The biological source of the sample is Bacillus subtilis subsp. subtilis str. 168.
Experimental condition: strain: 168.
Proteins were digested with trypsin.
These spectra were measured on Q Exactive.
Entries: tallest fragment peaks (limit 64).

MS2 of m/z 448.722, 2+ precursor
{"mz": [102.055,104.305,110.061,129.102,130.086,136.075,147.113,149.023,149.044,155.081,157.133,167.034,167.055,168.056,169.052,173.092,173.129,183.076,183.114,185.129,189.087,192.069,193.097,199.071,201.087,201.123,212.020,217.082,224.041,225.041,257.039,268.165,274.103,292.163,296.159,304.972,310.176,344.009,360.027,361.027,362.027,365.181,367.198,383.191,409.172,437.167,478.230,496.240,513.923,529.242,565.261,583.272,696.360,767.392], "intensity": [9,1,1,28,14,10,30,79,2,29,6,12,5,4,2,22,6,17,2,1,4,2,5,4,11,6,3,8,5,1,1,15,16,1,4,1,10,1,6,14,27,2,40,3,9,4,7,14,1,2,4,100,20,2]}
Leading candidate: EAISEGYK, 99%
From protein: Aspartokinase 1 (dapG, Q04795) | Residues: 28-35 | Neutral mass: 895.429 Da | Order not shown by the fragments: none
Interpreted peaks:
102.055: a1
129.102: y1-H2O
130.086: y1-NH3
136.075: imm(Y)
147.113: y1
157.133: int AI-CO
173.092: a2
173.129: int IS-CO
183.076: b2-H2O
183.114: int IS-H2O
185.129: int AI
189.087: int SE-CO
199.071: int SE-H2O
201.087: b2
201.123: int IS
217.082: int SE
274.103: int SEG
292.163: y2-H2O
296.159: b3-H2O
310.176: y2
367.198: y3
383.191: b4-H2O
437.167: int SEGY
478.230: y4-H2O
496.240: y4
565.261: y5-H2O
583.272: y5
696.360: y6
767.392: y7